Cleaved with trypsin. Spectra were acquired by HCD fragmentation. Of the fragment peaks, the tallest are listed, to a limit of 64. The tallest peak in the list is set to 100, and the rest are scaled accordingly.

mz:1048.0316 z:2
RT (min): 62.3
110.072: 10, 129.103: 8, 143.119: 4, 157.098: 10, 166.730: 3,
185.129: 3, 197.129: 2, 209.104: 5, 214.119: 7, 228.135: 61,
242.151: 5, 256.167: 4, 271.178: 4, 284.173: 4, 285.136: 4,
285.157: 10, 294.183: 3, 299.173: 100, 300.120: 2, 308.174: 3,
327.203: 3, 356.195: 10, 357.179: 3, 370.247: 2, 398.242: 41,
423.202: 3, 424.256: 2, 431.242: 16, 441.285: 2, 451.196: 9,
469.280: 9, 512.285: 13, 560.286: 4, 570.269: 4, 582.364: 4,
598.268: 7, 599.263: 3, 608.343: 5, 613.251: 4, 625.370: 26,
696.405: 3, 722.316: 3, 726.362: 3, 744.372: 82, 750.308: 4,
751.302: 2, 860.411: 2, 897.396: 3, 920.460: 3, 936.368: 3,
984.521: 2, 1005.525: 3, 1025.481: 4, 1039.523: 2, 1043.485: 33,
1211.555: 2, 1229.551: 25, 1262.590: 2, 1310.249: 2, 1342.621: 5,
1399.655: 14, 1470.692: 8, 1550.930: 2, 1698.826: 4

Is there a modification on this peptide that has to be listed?
Yes, this peptide has carbamylation on the N-terminus.

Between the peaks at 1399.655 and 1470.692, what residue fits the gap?
Observed 71.037, residue mass 71.037, matched to alanine (A).

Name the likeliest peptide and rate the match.
(+43.01)-IAAVNLAGIGEPSDPSEHFK
Certainty: 99%

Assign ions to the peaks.
  110.07 Imm-H
  129.10 a1
  157.10 b1
  185.13 int. LA
  214.12 int. VN
  228.14 b2
  242.15 int. AAV
  271.18 a3
  285.14 int. HF
  285.16 int. AVN
  294.18 y2
  299.17 b3
  300.12 int. PSD
  327.20 int. VNL
  356.20 int. AAVN
  357.18 int. GIGE
  370.25 a4
  398.24 b4
  431.24 y3
  451.20 int. PSEH
  512.29 b5
  560.29 y4
  598.27 int. PSEHF
  608.34 b6-NH3
  613.25 int. PSDPSE
  625.37 b6
  696.41 b7
  726.36 y6-H2O
  744.37 y6
  1025.48 y9-H2O
  1039.52 prec-NH3²⁺
  1043.49 y9
  1229.55 y11
  1399.66 y13
  1470.69 y14

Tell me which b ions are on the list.
b1, b2, b3, b4, b5, b6 and b7.

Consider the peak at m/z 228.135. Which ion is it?
The peak at m/z 228.135 comes from b2, that is, the first 2 residues (IA), charge 1+.

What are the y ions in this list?
y2, y3, y4, y6, y9, y11, y13 and y14.